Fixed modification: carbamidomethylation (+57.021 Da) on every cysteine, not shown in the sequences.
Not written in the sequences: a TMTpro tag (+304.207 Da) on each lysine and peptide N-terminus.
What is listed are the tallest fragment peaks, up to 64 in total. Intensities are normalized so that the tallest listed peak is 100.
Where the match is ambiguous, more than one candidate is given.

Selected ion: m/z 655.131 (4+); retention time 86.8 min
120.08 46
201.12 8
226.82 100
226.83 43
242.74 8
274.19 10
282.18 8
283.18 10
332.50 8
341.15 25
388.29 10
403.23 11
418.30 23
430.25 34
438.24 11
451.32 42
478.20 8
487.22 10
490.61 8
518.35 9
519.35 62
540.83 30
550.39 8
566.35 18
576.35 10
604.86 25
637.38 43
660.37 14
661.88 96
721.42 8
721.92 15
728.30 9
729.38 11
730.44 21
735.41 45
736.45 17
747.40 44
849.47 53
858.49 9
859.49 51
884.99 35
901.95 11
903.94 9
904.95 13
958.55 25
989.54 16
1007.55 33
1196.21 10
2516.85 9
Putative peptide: KVEDAGNFLDALVADK
Probability: 99%
Mods: only the fixed ones
Elemental formula: C99[13C]21H196N22[15N]6O35
Calculated mass: 2616.4945 Da
Intensity explained: 39%
Bond coverage: 11 of 15
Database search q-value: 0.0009
Source protein: Outer membrane protein (Bd2767, Q6MJK8)
Location: 161-176
Protein's organism: Bdellovibrio bacteriovorus
Order not shown by the fragments: K1-D4, L9-D10
Interpreted peaks:
120.08: F immonium
451.32: y1
540.83: b4 2+
566.35: y2
576.35: b5 2+
604.86: b6 2+
637.38: y3
661.88: b7 2+
735.41: b8 2+
736.45: y4
849.47: b10 2+
884.99: b11 2+

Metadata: Sample species: Bdellovibrio bacteriovorus HD100. Conditions of this sample: strain: HD100 and K-12 MG1655; material: cell pellet; genotype: wild type; medium: Ca/HEPES buffer. The peptides result from digestion with trypsin. Data were collected on Orbitrap Fusion Lumos.